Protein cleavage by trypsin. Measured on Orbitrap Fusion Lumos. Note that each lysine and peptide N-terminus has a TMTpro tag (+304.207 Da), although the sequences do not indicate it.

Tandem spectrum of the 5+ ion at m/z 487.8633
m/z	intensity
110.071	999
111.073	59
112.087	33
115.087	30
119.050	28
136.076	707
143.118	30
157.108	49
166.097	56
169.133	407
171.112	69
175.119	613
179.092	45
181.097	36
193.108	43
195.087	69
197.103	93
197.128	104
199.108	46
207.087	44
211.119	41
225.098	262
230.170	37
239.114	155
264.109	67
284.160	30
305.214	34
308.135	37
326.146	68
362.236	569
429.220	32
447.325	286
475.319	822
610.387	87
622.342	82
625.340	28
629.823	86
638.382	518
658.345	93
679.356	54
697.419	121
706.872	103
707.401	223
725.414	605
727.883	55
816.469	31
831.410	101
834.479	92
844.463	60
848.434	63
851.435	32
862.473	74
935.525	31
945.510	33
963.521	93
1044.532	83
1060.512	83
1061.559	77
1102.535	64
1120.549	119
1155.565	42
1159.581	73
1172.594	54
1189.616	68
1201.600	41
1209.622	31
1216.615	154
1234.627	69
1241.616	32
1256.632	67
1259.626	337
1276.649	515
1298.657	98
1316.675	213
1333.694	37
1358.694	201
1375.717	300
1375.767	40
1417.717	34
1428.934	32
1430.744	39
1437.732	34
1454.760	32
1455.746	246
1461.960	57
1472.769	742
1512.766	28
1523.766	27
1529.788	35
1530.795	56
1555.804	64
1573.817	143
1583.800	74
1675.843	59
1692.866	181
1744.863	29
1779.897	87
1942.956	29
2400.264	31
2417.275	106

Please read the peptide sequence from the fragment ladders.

The 5+ precursor at m/z 487.8633 corresponds to a neutral mass of 2434.280 Da.

The y ions, taken from the C-terminus, build up from water plus a proton (19.018):
y1 175.119: +156.101 = R
y ion 622.342: +447.223 = a stretch that the mass alone does not identify
y ion 848.434: +226.092 = a mass that would fit E + P
y ion 1061.559: +213.125 = a mass that would fit G + R, or N + V
y ion 1189.616: +128.057 = Q
y ion 1276.649: +87.033 = S
y ion 1375.717: +99.068 = V
y ion 1472.769: +97.052 = P
y ion 1573.817: +101.048 = T
Mass difference, last y ion to MH+: 861.47 = a stretch that the mass alone does not identify

b series, N-terminal residue first, counted from a proton (1.007):
b1 362.236: +361.229 = G with the terminal +304.21
b2 475.319: +113.083 = L/I
b3 638.382: +163.063 = Y
b4 725.414: +87.032 = S
b5 862.473: +137.059 = H
b6 963.521: +101.048 = T

What the steps support is GLYSHTPVSQ[213.125][226.092][447.223]R; they leave the rest open. I and L are not distinguished.

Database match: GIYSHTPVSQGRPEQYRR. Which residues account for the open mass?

- GR: calculated 213.123, observed 213.125
- PE: calculated 226.095, observed 226.092
- QYR: calculated 447.223, observed 447.223
Its calculated mass is 2434.279 Da, and the precursor gives 2434.280.

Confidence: 0.99
Peak identities: 175.12 -> y1 | 622.34 -> y4 | 848.43 -> y6 | 1061.56 -> y8 | 1189.62 -> y9 | 1276.65 -> y10 | 1375.72 -> y11 | 1472.77 -> y12 | 1573.82 -> y13 | 362.24 -> b1 | 475.32 -> b2 | 638.38 -> b3 | 725.41 -> b4 | 862.47 -> b5 | 963.52 -> b6 | 157.11 -> y1-H2O | 831.41 -> y6-NH3 | 1044.53 -> y8-NH3 | 1172.59 -> y9-NH3 | 1259.63 -> y10-NH3 | 629.82 -> y10-H2O^2 | 1358.69 -> y11-NH3 | 1454.76 -> y12-H2O | 1455.75 -> y12-NH3 | 727.88 -> y12-H2O^2 | 1555.80 -> y13-H2O | 1692.87 -> y14-H2O | 1779.90 -> y15-H2O | 1942.96 -> y16-H2O | 707.40 -> b4-H2O | 844.46 -> b5-H2O | 945.51 -> b6-H2O | 679.36 -> b10-NH3^2 | 447.33 -> a2 | 610.39 -> a3 | 697.42 -> a4 | 834.48 -> a5 | 935.53 -> a6 | 169.13 -> PV-CO internal | 171.11 -> TP-CO internal | 181.10 -> TP-H2O internal | 197.10 -> SH-CO internal | 197.13 -> PV internal | 199.11 -> TP internal | 207.09 -> SH-H2O internal | 211.12 -> HT-CO internal | 225.10 -> SH internal | 239.11 -> HT internal | 284.16 -> PVS internal | 308.14 -> SHT-H2O internal | 326.15 -> SHT internal | 429.22 -> SQGR internal | 625.34 -> PVSQGR internal | 110.07 -> Imm-H | 112.09 -> Imm-R-NH3 | 136.08 -> Imm-Y | 305.21 -> whole tag | 111.07 -> Imm-H M+1